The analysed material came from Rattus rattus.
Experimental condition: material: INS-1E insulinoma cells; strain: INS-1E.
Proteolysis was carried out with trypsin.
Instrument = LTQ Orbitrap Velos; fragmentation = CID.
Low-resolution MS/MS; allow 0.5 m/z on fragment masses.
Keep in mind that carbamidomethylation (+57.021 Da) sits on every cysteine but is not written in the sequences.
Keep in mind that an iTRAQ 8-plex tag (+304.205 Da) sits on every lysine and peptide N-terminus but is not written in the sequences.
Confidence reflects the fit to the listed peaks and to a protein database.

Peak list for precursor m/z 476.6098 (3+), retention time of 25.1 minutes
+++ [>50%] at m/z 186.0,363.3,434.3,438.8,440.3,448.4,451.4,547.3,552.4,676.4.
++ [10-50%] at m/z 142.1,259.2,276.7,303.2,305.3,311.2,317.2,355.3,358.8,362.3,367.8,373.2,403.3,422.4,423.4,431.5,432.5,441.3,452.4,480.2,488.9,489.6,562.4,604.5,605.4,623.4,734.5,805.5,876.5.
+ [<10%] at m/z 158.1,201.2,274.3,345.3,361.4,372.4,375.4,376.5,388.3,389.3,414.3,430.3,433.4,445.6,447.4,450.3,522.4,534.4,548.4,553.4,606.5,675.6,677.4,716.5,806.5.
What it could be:
* ELEEATK	80%
* EIEEATK	20%
Mass alone cannot separate the I and L versions.
Observed mass: 1426.808 Da
Fragment annotation (top candidate):
b2²⁺ 274.3
y2²⁺ 276.7
b4²⁺ 403.3
y5-H2O²⁺ 432.5
b1 434.3
b5²⁺ 438.8
y1 451.4
y1+i 452.4
b6²⁺ 489.6
y2-H2O 534.4
b2 547.3
b2+i 548.4
y2 552.4
y2+i 553.4
y3 623.4
b3 676.4
b3+i 677.4
b4 805.5
b4+i 806.5
b5 876.5